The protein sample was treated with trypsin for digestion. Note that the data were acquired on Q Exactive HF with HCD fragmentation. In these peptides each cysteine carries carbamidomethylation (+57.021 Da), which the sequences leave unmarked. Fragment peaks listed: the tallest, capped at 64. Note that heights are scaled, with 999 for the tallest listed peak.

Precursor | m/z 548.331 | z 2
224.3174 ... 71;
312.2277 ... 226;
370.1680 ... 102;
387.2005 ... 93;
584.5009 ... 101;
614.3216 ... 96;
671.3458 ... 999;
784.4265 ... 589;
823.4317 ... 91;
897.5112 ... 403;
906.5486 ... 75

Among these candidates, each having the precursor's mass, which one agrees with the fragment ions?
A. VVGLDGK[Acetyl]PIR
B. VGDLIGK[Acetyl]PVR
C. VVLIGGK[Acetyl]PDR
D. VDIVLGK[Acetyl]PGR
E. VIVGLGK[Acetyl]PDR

Choose C, VVLIGGK[Acetyl]PDR.

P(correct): 0.99
Peak labels:
  671.3458 y6
  784.4265 y7
  897.5112 y8
  312.2277 b3
  370.1680 y3-NH3
  614.3216 y5
  387.2005 y3